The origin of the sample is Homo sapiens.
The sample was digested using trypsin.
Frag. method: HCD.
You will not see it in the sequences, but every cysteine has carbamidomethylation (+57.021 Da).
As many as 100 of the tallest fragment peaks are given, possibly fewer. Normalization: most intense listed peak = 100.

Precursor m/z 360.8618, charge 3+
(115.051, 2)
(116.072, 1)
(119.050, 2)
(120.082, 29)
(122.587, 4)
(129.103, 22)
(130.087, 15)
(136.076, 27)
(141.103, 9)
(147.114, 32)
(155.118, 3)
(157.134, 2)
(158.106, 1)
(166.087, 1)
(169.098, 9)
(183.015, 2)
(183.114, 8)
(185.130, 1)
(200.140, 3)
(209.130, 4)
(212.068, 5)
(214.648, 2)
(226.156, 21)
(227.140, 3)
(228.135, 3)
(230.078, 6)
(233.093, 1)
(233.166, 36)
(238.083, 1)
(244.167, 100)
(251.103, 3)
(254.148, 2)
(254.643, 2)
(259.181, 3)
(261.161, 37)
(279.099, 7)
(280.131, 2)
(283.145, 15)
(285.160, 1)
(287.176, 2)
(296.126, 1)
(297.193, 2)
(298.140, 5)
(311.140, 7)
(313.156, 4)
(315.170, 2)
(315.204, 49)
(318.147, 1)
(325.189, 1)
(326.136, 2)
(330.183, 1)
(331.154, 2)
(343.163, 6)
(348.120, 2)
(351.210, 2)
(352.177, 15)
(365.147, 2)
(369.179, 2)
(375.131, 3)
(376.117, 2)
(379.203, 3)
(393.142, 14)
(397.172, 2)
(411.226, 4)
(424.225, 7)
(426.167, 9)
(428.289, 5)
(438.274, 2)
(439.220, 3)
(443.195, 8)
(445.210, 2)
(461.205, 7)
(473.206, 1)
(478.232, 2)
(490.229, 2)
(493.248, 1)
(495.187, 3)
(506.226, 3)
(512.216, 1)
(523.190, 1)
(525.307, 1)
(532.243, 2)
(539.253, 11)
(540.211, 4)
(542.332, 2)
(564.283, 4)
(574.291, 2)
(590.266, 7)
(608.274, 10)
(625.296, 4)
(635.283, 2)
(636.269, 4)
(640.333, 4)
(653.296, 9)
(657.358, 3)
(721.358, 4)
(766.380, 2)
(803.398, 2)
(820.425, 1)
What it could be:
* IFYDNLAPK [very high]
Chemical formula: C52H77N11O14; Intensity explained: 77%
Marked peaks: 147.11 (y1) | 244.17 (y2) | 122.59 (y2 2+) | 315.20 (y3) | 158.11 (y3 2+) | 428.29 (y4) | 214.65 (y4 2+) | 542.33 (y5) | 657.36 (y6) | 820.43 (y7) | 261.16 (b2) | 424.23 (b3) | 539.25 (b4) | 653.30 (b5) | 766.38 (b6) | 129.10 (y1-H2O) | 130.09 (y1-NH3) | 226.16 (y2-H2O) | 227.14 (y2-NH3) | 297.19 (y3-H2O) | 525.31 (y5-NH3) | 640.33 (y6-NH3) | 803.40 (y7-NH3) | 635.28 (b5-H2O) | 636.27 (b5-NH3) | 233.17 (a2) | 625.30 (a5) | 141.10 (internal AP-CO) | 157.13 (internal LA-CO) | 169.10 (internal AP) | 185.13 (internal LA) | 200.14 (internal NL-CO) | 228.14 (internal NL) | 230.08 (internal DN) | 251.10 (internal YD-CO) | 279.10 (internal YD) | 283.15 (internal FY-CO) | 311.14 (internal FY) | 343.16 (internal DNL) | 393.14 (internal YDN) | 426.17 (internal FYD) | 506.23 (internal YDNL) | 540.21 (internal FYDN) | 120.08 (imm F) | 136.08 (imm Y)